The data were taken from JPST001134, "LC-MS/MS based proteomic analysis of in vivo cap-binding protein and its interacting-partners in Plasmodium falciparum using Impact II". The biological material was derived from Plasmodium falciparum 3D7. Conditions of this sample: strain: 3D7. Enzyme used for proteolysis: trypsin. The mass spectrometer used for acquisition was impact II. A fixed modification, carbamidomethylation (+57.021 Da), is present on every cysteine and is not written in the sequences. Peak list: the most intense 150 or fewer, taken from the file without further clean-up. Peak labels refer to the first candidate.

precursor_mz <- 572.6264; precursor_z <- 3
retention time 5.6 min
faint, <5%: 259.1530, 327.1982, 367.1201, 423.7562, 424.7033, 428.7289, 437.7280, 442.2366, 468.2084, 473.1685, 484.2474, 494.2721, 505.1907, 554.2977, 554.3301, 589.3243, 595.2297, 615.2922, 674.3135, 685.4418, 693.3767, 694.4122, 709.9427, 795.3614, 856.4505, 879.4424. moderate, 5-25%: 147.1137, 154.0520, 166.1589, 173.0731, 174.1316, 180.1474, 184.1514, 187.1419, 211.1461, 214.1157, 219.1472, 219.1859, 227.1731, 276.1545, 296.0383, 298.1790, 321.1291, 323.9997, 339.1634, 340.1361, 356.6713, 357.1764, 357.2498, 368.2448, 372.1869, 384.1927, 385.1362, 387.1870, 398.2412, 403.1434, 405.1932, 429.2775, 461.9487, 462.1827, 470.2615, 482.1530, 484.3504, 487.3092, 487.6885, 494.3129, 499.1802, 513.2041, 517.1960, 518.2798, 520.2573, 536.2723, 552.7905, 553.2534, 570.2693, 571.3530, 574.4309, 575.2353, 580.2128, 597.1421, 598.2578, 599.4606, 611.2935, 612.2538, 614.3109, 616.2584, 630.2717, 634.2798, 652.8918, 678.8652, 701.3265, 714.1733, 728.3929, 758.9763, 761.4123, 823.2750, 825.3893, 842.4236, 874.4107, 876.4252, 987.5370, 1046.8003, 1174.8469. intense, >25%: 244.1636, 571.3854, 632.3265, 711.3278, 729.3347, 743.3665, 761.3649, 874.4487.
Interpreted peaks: 147.1137 y1 | 276.1545 y2 | 405.1932 y3 | 518.2798 y4 | 632.3265 y5 | 761.3649 y6 | 874.4487 y7 | 437.7280 y7^2+ | 987.5370 y8 | 494.2721 y8^2+ | 214.1157 b2 | 616.2584 b6 | 729.3347 b7 | 842.4236 b8 | 387.1870 y3-H2O | 614.3109 y5-H2O | 615.2922 y5-NH3 | 743.3665 y6-H2O | 372.1869 y6-H2O^2+ | 856.4505 y7-H2O | 428.7289 y7-H2O^2+ | 598.2578 b6-H2O | 711.3278 b7-H2O | 825.3893 b8-NH3 | 227.1731 internal-LL | 339.1634 internal-LEN-H2O | 357.1764 internal-LEN | 403.1434 internal-DEGT | 470.2615 internal-LLEN
Proposed peptide: VNDEGTLLLENLEEK
Certainty: firm
Elemental formula: C73H122N18O29 | Calculated monoisotopic mass: 1714.8625 Da | Matched intensity: 44% | Bonds covered: 10 of 14 | Protein: Polyadenylate-binding protein-interacting protein 1, putative (PF3D7_1107300, Q8IIS9) | Residues whose order the peaks leave open: V1-N2, D3-T6